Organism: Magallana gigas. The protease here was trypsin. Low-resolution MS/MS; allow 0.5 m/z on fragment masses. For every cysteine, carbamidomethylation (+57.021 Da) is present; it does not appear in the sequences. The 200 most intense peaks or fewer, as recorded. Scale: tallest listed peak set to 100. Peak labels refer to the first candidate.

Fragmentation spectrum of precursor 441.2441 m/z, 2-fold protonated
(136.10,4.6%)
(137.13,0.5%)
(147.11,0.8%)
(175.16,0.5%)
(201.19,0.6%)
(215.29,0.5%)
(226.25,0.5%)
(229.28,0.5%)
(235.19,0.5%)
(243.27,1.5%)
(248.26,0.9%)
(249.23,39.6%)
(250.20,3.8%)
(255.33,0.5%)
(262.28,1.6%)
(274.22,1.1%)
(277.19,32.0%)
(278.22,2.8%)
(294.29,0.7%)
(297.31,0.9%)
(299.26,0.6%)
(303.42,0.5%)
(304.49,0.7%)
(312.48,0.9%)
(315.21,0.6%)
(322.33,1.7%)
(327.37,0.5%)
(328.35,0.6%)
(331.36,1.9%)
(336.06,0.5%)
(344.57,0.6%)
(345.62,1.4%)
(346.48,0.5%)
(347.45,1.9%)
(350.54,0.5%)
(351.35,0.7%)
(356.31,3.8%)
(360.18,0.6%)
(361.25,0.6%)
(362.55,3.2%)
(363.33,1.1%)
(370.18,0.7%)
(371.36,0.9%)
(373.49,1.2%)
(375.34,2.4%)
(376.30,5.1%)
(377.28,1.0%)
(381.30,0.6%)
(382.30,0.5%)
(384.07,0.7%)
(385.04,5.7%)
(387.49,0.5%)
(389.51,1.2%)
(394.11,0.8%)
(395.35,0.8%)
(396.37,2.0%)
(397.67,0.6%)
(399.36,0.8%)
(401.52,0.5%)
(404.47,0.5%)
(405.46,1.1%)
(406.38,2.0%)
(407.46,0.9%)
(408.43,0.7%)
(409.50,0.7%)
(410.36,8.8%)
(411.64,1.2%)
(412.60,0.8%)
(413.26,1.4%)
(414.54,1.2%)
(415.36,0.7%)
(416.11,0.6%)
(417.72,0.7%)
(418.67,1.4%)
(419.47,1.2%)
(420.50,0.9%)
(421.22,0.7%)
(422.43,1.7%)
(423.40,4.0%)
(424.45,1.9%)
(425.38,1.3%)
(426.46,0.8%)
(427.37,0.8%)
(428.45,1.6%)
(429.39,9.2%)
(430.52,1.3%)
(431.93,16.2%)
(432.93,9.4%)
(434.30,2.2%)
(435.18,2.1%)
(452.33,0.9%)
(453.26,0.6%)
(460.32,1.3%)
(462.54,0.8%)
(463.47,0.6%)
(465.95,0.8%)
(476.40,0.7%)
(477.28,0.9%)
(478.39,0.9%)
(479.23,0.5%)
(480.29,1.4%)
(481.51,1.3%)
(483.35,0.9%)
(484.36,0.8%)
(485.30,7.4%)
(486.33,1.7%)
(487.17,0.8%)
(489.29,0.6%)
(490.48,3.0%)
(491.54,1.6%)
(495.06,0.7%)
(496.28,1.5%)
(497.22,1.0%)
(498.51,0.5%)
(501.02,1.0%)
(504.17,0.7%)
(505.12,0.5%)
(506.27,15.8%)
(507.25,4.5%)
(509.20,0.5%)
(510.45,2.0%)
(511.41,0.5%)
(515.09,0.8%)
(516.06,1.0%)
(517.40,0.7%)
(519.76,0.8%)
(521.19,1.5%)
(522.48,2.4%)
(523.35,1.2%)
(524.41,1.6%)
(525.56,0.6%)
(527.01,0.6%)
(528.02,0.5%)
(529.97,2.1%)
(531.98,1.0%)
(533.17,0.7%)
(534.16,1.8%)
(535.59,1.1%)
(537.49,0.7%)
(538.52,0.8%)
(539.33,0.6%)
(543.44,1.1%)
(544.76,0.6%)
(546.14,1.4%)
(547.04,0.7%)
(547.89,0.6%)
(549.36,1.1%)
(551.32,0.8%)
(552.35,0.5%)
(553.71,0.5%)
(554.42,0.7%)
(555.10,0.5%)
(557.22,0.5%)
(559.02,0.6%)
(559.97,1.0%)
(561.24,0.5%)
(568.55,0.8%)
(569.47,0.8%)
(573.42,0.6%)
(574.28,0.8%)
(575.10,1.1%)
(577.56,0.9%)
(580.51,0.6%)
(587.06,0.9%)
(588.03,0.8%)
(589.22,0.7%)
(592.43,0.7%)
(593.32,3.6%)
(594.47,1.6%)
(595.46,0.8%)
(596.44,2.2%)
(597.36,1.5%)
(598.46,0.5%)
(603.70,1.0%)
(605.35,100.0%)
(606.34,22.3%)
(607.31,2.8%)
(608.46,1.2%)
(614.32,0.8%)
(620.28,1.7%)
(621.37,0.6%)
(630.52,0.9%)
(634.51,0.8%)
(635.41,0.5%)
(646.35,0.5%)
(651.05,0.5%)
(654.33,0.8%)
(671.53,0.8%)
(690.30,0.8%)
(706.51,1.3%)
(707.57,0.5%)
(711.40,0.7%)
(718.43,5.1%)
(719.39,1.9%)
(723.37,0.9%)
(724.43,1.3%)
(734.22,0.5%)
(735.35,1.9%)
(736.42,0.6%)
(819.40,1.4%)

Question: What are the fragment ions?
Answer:
ion	m/z
y(5)	605.35
a(2)	249.23
b(2)	277.19
y(5) 13C	606.34
precursor-H2O++	431.93
y(4)	506.27
b(3)	376.30
y(6)	718.43
b(4)	507.25
y(3)	375.34
y(6) 13C	719.39
b(3) 13C	377.28

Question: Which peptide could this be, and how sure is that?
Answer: YLVMIDK (0.99)